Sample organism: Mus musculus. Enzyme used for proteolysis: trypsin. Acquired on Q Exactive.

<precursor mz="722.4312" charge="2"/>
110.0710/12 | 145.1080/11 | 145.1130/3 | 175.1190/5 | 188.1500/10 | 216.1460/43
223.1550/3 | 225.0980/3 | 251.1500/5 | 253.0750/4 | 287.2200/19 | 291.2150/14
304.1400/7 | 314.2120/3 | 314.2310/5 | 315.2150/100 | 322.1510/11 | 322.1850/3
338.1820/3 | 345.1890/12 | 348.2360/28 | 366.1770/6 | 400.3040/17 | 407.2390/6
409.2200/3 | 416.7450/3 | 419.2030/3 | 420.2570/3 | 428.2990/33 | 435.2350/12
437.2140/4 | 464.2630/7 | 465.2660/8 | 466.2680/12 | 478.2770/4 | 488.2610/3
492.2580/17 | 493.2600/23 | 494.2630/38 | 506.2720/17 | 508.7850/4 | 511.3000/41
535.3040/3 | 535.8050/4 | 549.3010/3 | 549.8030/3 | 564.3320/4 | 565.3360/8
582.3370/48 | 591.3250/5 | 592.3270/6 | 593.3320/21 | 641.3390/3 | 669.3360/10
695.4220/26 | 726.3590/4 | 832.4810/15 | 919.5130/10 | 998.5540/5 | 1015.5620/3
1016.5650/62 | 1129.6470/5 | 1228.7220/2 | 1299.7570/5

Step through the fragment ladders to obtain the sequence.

With a charge of 2+, the precursor at m/z 722.4312 amounts to 1442.848 Da as a neutral molecule.

y ladder, starting at 19.018 for water plus a proton, read from the C-terminus:
y1 291.2150: +272.1972 = K(+144.10)
y2 348.2360: +57.0210 = G
y3 511.3000: +163.0640 = Y
y4 582.3370: +71.0370 = A
y5 695.4220: +113.0850 = L/I
y6 832.4810: +137.0590 = H
y7 919.5130: +87.0320 = S
y8 1016.5650: +97.0520 = P
y9 1129.6470: +113.0820 = L/I
y10 1228.7220: +99.0750 = V
Last y -> MH+ (whole peptide): 215.13 = A with the terminal +144.10

Take a proton (1.007) as the start and read the b series from the N-terminus:
b1 216.1460: +215.1387 = A with the terminal +144.10
b2 315.2150: +99.0690 = V
b3 428.2990: +113.0840 = L/I

The matched peptide is [+144.1021]-AVIPSHLAYGK[+144.1021], calculated mass 1442.849 Da. The masses do not tell L from I, so that choice is not read from the ladders.

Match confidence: near certain
Fragment ions:
- 291.2150: y1
- 348.2360: y2
- 511.3000: y3
- 582.3370: y4
- 695.4220: y5
- 832.4810: y6
- 416.7450: y6++
- 919.5130: y7
- 1016.5650: y8
- 508.7850: y8++
- 1129.6470: y9
- 1228.7220: y10
- 216.1460: b1
- 315.2150: b2
- 428.2990: b3
- 998.5540: y8-H2O
- 188.1500: a1
- 287.2200: a2
- 400.3040: a3
- 223.1550: int. HL-CO
- 225.0980: int. SH
- 251.1500: int. HL
- 304.1400: int. PSH-H2O
- 322.1510: int. PSH
- 322.1850: int. HLA
- 338.1820: int. SHL
- 409.2200: int. SHLA
- 435.2350: int. IPSH
- 506.2720: int. PSHLA
- 669.3360: int. PSHLAY
- 110.0710: imm. H
- 145.1080: cleaved tag